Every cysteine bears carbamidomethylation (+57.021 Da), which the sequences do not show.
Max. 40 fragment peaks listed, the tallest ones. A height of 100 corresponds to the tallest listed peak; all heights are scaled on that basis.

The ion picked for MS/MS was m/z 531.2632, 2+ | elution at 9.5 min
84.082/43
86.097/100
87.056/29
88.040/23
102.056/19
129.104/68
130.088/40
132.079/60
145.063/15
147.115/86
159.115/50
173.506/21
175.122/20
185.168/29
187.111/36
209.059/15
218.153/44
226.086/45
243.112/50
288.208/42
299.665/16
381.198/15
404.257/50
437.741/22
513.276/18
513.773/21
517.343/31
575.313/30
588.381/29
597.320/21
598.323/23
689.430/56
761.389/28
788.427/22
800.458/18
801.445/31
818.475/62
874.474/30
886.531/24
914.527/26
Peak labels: y1+ +K = 147.115; y2+ +A = 218.153; y5+ +DIE = 575.313; y7+ +NV = 788.427; b2+ +SG = 145.063; y1-H2O+ = 129.104; y1-NH3+ = 130.088; imm K-NH3 = 84.082; imm L/I = 86.097; imm N = 87.056; imm D = 88.040; imm E = 102.056
Candidate peptides:
1. SGENVDIEAK, probability 99%
Modifications: none
Elemental formula: C43H72N12O19
Error: +7.7 ppm
Source protein: Single-stranded nucleic acid-binding protein (SBP1, P10080)
Measured neutral mass: 1060.512 Da
Peptide ends: one end was not made by the enzyme
Residues the ladder does not order: S1-G2, N4-V5, D6-E8

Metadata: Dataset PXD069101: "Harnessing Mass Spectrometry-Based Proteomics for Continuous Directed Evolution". Organism: Saccharomyces cerevisiae. Yeast OrthoRep populations carrying the Arabidopsis methionine synthases AtMS1 or AtMS2 were continuously evolved under rising selenomethionine in methionine-free medium. Label-free untargeted proteomics compared evolved with unevolved (starter) populations of each enzyme to assess target enzyme abundance and host methionine metabolic adaptation. Sample conditions: method: nano C18 LC, Orbitrap Fusion DDA, label-free. Peptides were generated by digestion with trypsin. Fragmentation technique: HCD.